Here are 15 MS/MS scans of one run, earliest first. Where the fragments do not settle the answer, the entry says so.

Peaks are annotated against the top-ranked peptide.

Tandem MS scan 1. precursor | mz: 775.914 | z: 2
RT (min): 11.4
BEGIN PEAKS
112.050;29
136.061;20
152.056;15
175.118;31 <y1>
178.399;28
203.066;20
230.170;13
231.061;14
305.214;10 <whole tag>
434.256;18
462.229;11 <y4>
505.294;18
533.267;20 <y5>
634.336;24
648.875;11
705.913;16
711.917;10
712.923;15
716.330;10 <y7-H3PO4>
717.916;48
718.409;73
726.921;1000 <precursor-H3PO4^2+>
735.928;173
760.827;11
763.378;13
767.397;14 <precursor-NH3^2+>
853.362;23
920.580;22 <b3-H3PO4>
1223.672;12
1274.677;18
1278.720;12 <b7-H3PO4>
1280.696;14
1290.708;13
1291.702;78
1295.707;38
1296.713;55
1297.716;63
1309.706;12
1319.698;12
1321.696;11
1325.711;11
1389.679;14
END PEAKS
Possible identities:
  [+304.2071]-K[+304.2071]NS[+79.9663]ASAER, probability 0.99
Modifications: a TMTpro tag on the N-terminus, a TMTpro tag on K1 and phosphorylation on S3 | Protein: RNA-binding protein 15 (RBM15, Q96T37) | Protein positions: 720-727

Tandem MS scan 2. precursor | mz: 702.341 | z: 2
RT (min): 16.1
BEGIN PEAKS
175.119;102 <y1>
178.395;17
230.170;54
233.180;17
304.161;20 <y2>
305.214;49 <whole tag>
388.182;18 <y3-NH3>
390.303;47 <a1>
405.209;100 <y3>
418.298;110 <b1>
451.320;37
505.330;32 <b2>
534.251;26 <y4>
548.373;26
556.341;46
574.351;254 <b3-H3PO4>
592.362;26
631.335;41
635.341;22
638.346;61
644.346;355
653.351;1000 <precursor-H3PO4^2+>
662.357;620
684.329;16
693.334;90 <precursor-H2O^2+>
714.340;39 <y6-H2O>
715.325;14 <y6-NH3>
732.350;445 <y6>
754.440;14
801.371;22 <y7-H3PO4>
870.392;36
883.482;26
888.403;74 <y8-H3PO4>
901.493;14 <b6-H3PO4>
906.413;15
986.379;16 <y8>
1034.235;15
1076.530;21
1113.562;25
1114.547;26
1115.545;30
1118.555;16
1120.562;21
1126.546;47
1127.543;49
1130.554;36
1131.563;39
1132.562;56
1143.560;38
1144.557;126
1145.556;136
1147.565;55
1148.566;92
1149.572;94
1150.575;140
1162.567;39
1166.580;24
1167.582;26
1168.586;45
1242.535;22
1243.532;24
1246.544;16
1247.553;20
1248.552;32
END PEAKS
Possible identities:
  [+304.2071]-ISS[+79.9663]PTETER, probability 0.99
Modifications: a TMTpro tag on the N-terminus and phosphorylation on S3 | Protein: Protein S100-A11 (S100A11, P31949) | Protein positions: 4-12

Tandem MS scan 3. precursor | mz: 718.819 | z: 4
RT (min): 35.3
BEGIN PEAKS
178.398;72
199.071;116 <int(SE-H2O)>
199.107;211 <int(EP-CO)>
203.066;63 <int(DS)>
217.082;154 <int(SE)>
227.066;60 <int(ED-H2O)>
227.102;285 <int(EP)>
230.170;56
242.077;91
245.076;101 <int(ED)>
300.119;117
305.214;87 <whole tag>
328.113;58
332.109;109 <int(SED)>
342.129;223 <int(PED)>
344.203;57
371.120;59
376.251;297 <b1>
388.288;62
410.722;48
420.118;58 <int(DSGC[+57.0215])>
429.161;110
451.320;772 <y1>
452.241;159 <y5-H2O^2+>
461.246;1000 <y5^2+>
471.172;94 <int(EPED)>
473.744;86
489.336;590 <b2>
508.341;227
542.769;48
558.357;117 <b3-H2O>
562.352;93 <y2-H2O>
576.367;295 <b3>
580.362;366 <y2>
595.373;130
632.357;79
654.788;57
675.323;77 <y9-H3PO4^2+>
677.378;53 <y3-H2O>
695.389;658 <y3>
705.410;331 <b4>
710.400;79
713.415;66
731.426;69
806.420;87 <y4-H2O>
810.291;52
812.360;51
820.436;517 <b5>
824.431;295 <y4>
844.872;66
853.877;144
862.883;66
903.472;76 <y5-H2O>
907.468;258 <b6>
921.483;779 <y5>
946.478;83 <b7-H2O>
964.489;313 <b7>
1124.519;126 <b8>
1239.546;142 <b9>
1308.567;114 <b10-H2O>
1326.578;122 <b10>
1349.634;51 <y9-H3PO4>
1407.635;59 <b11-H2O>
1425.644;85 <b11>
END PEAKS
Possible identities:
  [+304.2071]-AISEDSGC[+57.0215]DSVT[+79.9663]DTEPEDEK[+304.2071], probability 0.55
  [+304.2071]-AISEDSGC[+57.0215]DSVTDT[+79.9663]EPEDEK[+304.2071], probability 0.40
Too few site-determining ions to place the modification firmly.
Protein: Phosphoinositide 3-kinase adapter protein 1 (PIK3AP1, Q6ZUJ8) | Protein positions: 140-159

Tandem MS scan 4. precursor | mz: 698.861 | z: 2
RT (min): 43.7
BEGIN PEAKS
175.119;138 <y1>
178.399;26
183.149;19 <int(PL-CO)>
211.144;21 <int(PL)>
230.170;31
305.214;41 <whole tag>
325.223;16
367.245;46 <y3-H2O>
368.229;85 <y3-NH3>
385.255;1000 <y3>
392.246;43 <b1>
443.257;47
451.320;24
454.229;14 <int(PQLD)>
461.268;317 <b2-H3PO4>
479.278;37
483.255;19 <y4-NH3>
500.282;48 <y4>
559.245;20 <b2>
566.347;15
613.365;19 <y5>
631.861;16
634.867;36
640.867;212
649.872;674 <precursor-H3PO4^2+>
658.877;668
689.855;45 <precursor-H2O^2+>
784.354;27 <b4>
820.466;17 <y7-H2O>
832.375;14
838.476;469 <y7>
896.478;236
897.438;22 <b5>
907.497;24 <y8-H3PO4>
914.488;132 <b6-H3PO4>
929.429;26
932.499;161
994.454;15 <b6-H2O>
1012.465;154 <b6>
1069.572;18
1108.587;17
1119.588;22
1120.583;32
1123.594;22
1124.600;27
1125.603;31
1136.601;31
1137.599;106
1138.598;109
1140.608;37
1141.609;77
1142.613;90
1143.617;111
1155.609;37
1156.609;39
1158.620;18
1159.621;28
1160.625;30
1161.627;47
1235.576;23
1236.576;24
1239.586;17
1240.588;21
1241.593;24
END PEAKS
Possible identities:
  [+304.2071]-SS[+79.9663]PQLDPLR, probability 0.99
Modifications: a TMTpro tag on the N-terminus and phosphorylation on S2 | Protein: Protein LSM14 homolog A (LSM14A, Q8ND56) | Protein positions: 182-190

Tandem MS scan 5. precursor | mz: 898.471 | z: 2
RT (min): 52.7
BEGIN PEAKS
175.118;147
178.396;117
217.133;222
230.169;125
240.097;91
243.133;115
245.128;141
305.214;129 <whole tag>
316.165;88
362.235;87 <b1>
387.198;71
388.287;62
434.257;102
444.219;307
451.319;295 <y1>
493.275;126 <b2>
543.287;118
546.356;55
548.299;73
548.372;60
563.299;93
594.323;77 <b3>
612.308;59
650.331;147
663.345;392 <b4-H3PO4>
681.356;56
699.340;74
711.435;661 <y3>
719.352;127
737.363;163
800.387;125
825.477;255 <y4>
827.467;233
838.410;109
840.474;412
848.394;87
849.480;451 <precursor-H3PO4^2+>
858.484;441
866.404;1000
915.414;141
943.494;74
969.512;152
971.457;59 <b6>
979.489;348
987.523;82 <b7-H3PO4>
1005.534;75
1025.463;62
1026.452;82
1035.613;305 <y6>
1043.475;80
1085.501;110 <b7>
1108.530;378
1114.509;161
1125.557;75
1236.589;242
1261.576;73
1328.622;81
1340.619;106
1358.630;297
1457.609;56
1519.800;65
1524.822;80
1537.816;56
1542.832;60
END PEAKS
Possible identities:
  [+304.2071]-GMTS[+79.9663]PINPYK[+304.2071], probability 0.99
Modifications: a TMTpro tag on the N-terminus, phosphorylation on S4 and a TMTpro tag on K10 | Protein: Zinc finger E-box-binding homeobox 2 (ZEB2, O60315) | Protein positions: 644-653

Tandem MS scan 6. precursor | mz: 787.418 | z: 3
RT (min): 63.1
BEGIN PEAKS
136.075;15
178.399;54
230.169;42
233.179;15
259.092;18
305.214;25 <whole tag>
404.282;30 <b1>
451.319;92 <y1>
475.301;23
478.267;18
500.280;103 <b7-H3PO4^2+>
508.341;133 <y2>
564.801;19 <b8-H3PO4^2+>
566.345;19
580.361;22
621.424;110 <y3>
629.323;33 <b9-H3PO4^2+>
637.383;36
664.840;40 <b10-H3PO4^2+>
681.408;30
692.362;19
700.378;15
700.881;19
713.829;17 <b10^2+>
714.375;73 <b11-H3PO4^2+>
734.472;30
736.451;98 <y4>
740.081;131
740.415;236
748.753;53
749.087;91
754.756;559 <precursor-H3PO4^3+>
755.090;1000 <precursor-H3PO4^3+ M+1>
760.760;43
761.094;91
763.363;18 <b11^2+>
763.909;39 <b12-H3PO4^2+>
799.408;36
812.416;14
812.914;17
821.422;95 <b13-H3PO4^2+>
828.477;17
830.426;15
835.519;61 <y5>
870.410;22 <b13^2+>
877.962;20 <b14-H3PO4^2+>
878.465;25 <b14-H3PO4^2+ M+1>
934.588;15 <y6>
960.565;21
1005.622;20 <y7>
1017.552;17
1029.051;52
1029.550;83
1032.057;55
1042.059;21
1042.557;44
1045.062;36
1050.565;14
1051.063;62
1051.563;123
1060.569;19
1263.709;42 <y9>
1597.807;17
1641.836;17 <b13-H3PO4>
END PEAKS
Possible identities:
  [+304.2071]-VTS[+79.9663]RGPDEEAVVDLGK[+304.2071], probability 0.60
  [+304.2071]-VT[+79.9663]SRGPDEEAVVDLGK[+304.2071], probability 0.35
Too few site-determining ions to place the modification firmly.
Protein: Isoform 8 of Sodium bicarbonate cotransporter 3 (SLC4A7, Q9Y6M7-8) | Protein positions: 17-32

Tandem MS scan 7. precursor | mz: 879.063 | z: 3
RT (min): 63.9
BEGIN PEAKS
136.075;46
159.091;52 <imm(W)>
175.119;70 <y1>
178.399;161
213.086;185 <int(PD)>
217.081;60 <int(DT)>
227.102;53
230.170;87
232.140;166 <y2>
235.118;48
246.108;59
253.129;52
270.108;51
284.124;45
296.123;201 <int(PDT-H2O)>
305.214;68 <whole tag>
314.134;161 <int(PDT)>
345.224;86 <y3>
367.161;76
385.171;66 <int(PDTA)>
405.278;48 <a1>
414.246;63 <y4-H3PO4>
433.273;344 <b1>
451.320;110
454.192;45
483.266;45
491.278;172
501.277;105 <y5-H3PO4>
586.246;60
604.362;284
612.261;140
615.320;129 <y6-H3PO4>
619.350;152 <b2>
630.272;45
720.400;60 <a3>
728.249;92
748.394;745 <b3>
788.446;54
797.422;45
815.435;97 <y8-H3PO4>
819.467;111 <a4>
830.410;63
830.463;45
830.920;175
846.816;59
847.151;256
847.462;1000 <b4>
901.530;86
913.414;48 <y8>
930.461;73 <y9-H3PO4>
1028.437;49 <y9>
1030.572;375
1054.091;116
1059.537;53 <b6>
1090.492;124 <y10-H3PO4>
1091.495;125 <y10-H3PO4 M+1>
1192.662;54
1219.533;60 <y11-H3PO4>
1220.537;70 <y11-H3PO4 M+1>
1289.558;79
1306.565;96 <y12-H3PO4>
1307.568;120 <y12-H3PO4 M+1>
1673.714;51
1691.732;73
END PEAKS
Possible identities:
  [+304.2071]-QWEVPDTASEC[+57.0215]DSLNSS[+79.9663]IGR, probability 0.90
  [+304.2071]-QWEVPDTASEC[+57.0215]DSLNS[+79.9663]SIGR, probability 0.10
Too few site-determining ions to place the modification firmly.
Modifications: a TMTpro tag on the N-terminus, carbamidomethylation on C11 and phosphorylation on S17 | Protein: Stromal interaction molecule 2 (STIM2, Q9P246) | Protein positions: 587-606

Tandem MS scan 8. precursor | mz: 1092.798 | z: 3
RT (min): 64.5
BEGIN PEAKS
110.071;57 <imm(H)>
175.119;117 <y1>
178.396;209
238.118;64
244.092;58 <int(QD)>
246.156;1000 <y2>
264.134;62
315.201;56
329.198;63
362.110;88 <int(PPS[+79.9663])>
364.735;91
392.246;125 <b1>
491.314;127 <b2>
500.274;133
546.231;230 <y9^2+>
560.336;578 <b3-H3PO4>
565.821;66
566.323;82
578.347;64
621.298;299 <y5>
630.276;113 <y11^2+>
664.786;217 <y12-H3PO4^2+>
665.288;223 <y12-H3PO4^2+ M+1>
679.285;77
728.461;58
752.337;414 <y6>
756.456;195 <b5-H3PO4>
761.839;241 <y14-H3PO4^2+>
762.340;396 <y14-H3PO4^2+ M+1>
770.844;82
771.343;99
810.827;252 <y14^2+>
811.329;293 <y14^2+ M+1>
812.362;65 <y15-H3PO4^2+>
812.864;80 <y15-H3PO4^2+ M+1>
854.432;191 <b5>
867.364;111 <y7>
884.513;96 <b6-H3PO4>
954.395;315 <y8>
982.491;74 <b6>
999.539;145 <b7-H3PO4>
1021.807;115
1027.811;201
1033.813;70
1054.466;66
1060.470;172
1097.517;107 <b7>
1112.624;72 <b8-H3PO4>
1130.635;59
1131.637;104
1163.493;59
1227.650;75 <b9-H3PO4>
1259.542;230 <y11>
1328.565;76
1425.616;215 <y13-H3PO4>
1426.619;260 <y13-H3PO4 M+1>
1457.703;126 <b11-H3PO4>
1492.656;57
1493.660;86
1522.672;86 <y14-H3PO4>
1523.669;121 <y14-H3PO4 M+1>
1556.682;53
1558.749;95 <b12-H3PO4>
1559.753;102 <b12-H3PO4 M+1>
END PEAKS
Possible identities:
  [+304.2071]-SVS[+79.9663]PVQDLDDDTPPS[+79.9663]PAHSDMPYDAR, probability 0.99
Modifications: a TMTpro tag on the N-terminus, phosphorylation on S3 and phosphorylation on S15 | Protein: Forkhead box protein N3 (FOXN3, O00409) | Protein positions: 83-108

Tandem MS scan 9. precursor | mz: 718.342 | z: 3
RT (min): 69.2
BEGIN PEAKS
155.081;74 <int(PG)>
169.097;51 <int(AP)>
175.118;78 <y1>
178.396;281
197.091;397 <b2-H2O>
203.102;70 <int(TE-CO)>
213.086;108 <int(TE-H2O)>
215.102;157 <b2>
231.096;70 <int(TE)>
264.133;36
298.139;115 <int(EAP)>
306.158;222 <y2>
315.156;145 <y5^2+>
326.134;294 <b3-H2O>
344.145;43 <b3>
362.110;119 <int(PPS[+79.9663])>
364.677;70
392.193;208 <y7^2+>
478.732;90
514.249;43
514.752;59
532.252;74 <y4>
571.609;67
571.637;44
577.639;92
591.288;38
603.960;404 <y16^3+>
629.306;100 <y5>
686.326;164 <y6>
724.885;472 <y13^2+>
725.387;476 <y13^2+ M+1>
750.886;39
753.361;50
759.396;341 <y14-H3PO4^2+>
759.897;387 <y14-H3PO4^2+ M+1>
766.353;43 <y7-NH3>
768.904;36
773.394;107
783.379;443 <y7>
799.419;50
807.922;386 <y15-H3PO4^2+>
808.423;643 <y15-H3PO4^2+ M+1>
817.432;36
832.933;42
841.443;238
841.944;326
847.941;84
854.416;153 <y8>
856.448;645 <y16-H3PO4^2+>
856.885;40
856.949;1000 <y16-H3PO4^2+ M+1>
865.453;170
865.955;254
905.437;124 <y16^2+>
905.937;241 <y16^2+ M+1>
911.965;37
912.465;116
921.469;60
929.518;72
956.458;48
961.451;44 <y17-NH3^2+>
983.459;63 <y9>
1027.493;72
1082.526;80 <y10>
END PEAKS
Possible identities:
  [+42.0106]-ATEPPS[+79.9663]PLRVEAPGPPEMR, probability 0.99
Modifications: acetylation on the N-terminus and phosphorylation on S6 | Protein: Inositol polyphosphate multikinase (IPMK, Q8NFU5) | Protein positions: 2-20

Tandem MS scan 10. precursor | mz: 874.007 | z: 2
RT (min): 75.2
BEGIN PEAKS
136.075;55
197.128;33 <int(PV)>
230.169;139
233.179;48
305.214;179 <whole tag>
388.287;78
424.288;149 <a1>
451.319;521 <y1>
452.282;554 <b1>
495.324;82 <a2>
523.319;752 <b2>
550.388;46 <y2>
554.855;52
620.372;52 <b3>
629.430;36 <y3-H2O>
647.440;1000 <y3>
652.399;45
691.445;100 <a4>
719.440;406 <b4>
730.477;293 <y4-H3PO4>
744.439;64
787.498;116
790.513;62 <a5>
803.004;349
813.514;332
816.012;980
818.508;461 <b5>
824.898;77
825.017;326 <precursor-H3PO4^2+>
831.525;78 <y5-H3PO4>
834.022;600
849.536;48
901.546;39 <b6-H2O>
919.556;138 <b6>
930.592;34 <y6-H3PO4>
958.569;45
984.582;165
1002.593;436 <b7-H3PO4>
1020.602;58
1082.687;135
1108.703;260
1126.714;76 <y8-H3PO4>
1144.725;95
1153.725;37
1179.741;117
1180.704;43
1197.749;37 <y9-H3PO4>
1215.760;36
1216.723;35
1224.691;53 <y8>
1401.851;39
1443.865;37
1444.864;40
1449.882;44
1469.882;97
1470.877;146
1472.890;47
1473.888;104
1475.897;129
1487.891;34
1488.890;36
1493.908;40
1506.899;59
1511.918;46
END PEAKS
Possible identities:
  [+304.2071]-FAPVVTT[+79.9663]PVK[+304.2071], probability 0.99
Modifications: a TMTpro tag on the N-terminus, phosphorylation on T7 and a TMTpro tag on K10 | Protein: Histone-lysine N-methyltransferase 2B (KMT2B, Q9UMN6) | Protein positions: 707-716

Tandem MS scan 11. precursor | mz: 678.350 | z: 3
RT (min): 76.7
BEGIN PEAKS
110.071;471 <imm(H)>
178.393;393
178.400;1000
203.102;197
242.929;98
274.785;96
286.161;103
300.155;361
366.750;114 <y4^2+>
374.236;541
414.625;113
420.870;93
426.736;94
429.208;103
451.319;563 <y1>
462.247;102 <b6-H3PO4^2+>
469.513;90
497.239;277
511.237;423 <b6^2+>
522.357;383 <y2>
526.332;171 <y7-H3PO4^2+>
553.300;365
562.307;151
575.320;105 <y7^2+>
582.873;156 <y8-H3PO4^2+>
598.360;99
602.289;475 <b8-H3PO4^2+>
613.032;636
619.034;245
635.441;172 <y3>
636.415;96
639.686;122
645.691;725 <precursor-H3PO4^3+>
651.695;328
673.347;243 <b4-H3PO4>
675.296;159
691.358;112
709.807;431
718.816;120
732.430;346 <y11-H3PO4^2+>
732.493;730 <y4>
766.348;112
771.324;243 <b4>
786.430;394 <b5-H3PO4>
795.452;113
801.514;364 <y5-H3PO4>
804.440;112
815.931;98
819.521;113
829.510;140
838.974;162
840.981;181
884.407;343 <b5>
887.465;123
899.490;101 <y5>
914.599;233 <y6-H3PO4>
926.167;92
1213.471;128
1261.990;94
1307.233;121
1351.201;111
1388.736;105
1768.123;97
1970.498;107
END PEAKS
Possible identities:
  [+304.2071]-S[+79.9663]PSDLHIS[+79.9663]PLAK[+304.2071], probability 0.98
Modifications: a TMTpro tag on the N-terminus, phosphorylation on S1, phosphorylation on S8 and a TMTpro tag on K12 | Protein: Protein Wiz (WIZ, O95785) | Protein positions: 1127-1138

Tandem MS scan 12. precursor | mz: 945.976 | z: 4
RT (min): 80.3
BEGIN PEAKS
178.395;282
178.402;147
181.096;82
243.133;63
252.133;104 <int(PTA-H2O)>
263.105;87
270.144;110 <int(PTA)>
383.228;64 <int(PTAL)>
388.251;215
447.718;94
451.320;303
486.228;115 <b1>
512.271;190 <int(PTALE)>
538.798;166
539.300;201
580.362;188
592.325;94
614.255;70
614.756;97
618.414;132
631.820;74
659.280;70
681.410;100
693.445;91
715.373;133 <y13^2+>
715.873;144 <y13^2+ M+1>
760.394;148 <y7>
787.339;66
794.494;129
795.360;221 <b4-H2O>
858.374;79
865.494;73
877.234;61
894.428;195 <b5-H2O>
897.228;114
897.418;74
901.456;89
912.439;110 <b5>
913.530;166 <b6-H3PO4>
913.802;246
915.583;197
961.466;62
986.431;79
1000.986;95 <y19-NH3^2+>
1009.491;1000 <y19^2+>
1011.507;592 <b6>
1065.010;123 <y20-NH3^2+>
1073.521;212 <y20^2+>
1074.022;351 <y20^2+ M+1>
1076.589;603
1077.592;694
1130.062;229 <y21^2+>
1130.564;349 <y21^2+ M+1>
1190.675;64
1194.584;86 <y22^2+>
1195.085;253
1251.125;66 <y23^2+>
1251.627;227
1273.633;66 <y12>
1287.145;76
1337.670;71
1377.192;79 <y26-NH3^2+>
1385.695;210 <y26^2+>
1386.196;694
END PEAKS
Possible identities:
  [+304.2071]-T[+79.9663]PETVVPTALELQPSTSTDRPVTSEPTSQATR, probability 0.90
Modifications: a TMTpro tag on the N-terminus and phosphorylation on T1 | Protein: Mediator of DNA damage checkpoint protein 1 (MDC1, Q14676) | Protein positions: 1198-1229

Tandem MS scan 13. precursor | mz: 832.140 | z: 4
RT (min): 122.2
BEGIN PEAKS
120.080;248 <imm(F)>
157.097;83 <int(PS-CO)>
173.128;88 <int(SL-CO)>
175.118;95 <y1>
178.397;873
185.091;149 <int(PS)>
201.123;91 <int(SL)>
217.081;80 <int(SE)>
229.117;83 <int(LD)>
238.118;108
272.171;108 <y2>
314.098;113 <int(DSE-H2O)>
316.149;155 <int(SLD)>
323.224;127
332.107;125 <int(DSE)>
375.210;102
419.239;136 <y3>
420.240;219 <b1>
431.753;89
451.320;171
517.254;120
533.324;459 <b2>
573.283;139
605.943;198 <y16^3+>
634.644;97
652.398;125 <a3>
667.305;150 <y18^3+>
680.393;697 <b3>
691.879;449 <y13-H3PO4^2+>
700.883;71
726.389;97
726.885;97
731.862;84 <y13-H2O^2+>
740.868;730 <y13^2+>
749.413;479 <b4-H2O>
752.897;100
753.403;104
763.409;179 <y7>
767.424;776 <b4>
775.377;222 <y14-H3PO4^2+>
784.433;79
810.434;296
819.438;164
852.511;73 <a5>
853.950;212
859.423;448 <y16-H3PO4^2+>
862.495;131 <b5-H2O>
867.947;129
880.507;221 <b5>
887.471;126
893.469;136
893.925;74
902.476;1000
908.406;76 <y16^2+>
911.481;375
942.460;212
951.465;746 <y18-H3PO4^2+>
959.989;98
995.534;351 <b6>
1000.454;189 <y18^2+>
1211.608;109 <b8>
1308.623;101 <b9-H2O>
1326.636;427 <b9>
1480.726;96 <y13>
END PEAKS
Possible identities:
  [+304.2071]-DLFSLDSEDPSPAS[+79.9663]PPLRSS[+79.9663]GSSLFPR, probability 0.50
  [+304.2071]-DLFSLDSEDPSPAS[+79.9663]PPLRS[+79.9663]SGSSLFPR, probability 0.40
Too few site-determining ions to place the modification firmly.
Protein: PAXIP1-associated glutamate-rich protein 1 (PAGR1, Q9BTK6) | Protein positions: 224-250

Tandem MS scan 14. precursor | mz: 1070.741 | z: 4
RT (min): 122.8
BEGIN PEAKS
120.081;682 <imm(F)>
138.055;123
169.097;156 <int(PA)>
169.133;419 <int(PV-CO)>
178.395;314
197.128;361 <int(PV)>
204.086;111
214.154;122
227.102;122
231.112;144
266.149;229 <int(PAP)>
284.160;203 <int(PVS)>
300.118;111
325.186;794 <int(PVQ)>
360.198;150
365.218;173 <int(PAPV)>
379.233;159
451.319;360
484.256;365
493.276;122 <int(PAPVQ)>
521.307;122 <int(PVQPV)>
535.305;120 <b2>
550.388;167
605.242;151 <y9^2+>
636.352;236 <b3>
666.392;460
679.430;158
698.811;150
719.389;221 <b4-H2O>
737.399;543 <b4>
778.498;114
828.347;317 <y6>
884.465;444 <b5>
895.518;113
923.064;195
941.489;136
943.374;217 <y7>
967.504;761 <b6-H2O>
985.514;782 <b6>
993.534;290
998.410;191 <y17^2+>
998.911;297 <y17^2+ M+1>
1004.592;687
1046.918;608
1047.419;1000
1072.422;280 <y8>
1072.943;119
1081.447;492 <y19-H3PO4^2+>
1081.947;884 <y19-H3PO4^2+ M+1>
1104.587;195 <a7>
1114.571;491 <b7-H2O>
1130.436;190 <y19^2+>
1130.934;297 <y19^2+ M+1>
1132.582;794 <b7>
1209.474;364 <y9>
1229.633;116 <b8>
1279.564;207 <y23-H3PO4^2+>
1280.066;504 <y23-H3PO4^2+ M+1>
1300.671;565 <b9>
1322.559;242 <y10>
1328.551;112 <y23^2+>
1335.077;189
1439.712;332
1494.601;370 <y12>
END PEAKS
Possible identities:
  [+304.2071]-TETTFTFPAPVQPVSLPS[+79.9663]PTSTDGDIHEDFC[+57.0215]SVC[+57.0215]R, probability 0.90
Modifications: a TMTpro tag on the N-terminus, phosphorylation on S18, carbamidomethylation on C31 and carbamidomethylation on C34 | Protein: PHD finger protein 21A (PHF21A, Q96BD5) | Protein positions: 461-495

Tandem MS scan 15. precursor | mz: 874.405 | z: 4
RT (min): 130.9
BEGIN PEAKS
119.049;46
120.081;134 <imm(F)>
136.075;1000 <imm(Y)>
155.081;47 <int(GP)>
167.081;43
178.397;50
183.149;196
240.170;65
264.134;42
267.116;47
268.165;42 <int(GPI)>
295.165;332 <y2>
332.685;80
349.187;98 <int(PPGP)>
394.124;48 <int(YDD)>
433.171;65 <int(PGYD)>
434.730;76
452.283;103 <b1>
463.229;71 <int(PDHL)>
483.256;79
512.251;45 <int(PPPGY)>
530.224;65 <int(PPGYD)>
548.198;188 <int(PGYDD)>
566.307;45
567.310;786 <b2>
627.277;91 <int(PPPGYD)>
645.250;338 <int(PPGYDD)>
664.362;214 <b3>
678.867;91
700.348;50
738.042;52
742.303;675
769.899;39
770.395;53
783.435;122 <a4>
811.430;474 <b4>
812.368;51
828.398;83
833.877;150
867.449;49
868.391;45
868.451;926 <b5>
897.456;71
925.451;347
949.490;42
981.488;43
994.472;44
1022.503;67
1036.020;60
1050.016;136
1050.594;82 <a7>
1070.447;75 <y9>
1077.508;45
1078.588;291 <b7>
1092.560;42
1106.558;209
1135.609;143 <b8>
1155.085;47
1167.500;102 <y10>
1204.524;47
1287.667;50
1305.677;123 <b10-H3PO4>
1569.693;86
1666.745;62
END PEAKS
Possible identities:
  [+304.2071]-FDPFGPIGTS[+79.9663]PPGPNPDHLPPPGYDDMYL, probability 0.80
  [+304.2071]-FDPFGPIGT[+79.9663]SPPGPNPDHLPPPGYDDMYL, probability 0.10
Too few site-determining ions to place the modification firmly.
Protein: Proteasome inhibitor PI31 subunit (PSMF1, Q92530) | Protein positions: 243-271

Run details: Source species: Homo sapiens. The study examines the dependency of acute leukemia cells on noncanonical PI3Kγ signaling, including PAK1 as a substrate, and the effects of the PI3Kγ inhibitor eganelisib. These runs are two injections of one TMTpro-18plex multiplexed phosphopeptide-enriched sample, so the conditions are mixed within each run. Experimental condition: extract: phosphopeptide enrichment (Fe-NTA). Protein digestion was performed with trypsin. Peptides were fragmented with HCD and the spectra were recorded on Orbitrap Fusion Lumos.